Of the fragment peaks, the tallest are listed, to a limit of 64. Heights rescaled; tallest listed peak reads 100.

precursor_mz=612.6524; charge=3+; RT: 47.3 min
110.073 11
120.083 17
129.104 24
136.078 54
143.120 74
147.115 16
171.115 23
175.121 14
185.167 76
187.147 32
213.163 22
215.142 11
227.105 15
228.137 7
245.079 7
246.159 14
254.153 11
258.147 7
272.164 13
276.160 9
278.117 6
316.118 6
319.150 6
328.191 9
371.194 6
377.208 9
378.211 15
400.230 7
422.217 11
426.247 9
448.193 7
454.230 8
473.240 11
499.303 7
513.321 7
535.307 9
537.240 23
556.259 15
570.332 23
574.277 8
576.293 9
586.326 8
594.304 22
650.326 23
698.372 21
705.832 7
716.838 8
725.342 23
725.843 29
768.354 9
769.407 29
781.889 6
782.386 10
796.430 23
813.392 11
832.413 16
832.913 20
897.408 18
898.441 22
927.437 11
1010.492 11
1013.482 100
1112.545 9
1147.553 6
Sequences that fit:
- AKAEGIPEINYLDGM(ox)AK [90%]
PTMs: oxidation on M15 | Formula: C80H130N20O27S | Precursor mass error: +11.9 ppm | Backbone bonds with an ion: 8 of 16 | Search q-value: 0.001 | Measured neutral mass: 1834.935 Da | Residues the ladder does not order: A1-I6, P7-E8, G14-A16
Peak identities:
110.073 11 ?
120.083 17 ?
129.104 24 y1-H2O
136.078 54 immonium Y
143.120 74 ?
147.115 16 y1
171.115 23 ?
175.121 14 ?
185.167 76 ?
187.147 32 ?
213.163 22 ?
215.142 11 ?
227.105 15 ?
228.137 7 ?
245.079 7 ?
246.159 14 ?
254.153 11 b3-NH3
258.147 7 ?
272.164 13 ?
276.160 9 ?
278.117 6 ?
316.118 6 ?
319.150 6 ?
328.191 9 ?
371.194 6 ?
377.208 9 ?
378.211 15 ?
400.230 7 ?
422.217 11 y4
426.247 9 ?
448.193 7 ?
454.230 8 ?
473.240 11 y5-CH4SO
499.303 7 ?
513.321 7 ?
535.307 9 ?
537.240 23 y5
556.259 15 ?
570.332 23 b6
574.277 8 ?
576.293 9 ?
586.326 8 y6-CH4SO
594.304 22 ?
650.326 23 y6
698.372 21 ?
705.832 7 ?
716.838 8 ?
725.342 23 ?
725.843 29 ?
768.354 9 ?
769.407 29 ?
781.889 6 ?
782.386 10 ?
796.430 23 b8
813.392 11 y7
832.413 16 ?
832.913 20 ?
897.408 18 ?
898.441 22 ?
927.437 11 y8
1010.492 11 ?
1013.482 100 ?
1112.545 9 ?
1147.553 6 ?
Probable co-eluting peptide: LVDEAYNFVR (2+), giving y1 175.121; b2 213.163; b3 328.191; y4 535.307; y5 698.372; y6 769.407; y8 1013.482; y9 1112.545

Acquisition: Conditions of this sample: material: bacterial cells; medium: meat simulation medium; time: exponential growth phase. The digestion used trypsin. Setup: Q Exactive HF-X, HCD.